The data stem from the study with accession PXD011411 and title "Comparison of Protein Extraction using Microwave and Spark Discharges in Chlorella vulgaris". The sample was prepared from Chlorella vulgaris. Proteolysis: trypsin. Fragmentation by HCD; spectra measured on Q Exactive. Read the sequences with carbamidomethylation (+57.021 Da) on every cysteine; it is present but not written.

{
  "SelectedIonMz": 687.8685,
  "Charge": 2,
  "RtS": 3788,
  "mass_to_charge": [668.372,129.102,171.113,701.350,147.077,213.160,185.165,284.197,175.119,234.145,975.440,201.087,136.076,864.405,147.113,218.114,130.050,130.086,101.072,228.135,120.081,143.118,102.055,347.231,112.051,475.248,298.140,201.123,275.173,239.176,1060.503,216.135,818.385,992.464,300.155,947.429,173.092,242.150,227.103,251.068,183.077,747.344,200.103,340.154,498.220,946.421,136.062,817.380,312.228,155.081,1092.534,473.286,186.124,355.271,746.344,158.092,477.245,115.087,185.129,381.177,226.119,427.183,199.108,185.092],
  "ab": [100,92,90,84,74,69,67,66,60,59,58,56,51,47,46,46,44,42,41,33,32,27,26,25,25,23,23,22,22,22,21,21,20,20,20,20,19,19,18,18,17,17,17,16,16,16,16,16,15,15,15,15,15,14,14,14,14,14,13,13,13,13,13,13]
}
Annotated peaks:
y1: 147.11
y3: 275.17
y5: 475.25
y7: 701.35
y8: 864.41
y9: 992.46
b2: 171.11
b3: 284.20
y1-H2O: 129.10
y1-NH3: 130.09
y2-H2O: 186.12
y9-NH3: 975.44
a2: 143.12
internal PEA: 298.14
internal PEAE: 427.18
internal PEAEA: 498.22
imm Q: 101.07
imm E: 102.06
imm Y: 136.08
Potential peptides:
* VALVQYPEAEAGK (0.99)
Mods: none
Explained intensity: 40%
Bonds covered: 8 of 12
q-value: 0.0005
Organism: Chlorella vulgaris
Observed mass: 1373.722 Da